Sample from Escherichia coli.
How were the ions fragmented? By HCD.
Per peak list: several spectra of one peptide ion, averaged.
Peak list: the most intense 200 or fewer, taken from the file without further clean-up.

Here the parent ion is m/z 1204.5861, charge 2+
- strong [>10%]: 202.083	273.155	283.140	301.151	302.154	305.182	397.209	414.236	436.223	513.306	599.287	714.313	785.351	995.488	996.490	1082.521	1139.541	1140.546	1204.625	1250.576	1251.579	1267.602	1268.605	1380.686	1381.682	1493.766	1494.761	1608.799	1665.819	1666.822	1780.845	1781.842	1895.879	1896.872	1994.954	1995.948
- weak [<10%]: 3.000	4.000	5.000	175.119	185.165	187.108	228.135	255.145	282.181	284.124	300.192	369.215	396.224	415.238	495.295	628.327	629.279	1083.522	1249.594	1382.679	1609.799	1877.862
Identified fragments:
y3 +SAK: 305.182
y4 +M: 436.223
y5 +Y: 599.287
y6 +D: 714.313
y7 +A: 785.351
y9 +PL: 995.488
y10 +S: 1082.521
y11 +G: 1139.541
y12 +Q: 1267.602
y13 +I: 1380.686
y14 +L: 1493.766
y15 +D: 1608.799
y16 +G: 1665.819
y17 +N[Deamidated]: 1780.845
y18 +D: 1895.879
y19 +V: 1994.954
b2 +NS: 202.083
b3 +V: 301.151
b4 +L: 414.236
b5 +V: 513.306
b6 +D: 628.327
y12-H2O: 1249.594
y12-NH3: 1250.576
y18-H2O: 1877.862
b3-H2O: 283.140
b3-NH3: 284.124
b4-H2O: 396.224
b4-NH3: 397.209
b5-H2O: 495.295
a3: 273.155
internal-SV: 187.108
internal-PLA: 282.181
internal-SVL: 300.192
internal-SPLA: 369.215
b3 13C: 302.154
b4 13C: 415.238
y9 13C: 996.490
y10 13C: 1083.522
y11 13C: 1140.546
y12-NH3 13C: 1251.579
y12 13C: 1268.605
y13 13C: 1381.682
y13 13C2: 1382.679
y14 13C: 1494.761
y15 13C: 1609.799
y16 13C: 1666.822
y17 13C: 1781.842
y18 13C: 1896.872
y19 13C: 1995.948
Interpretation: NSVLVDN[Deamidated]GDLIQGSPLADYMSAK
Confidence in the match: secure
Close rivals: none found
Mods: deamidation on N7 | Molecular formula: C103H166N26O38S | Theoretical neutral mass: 2407.1577 Da | Organism: Escherichia coli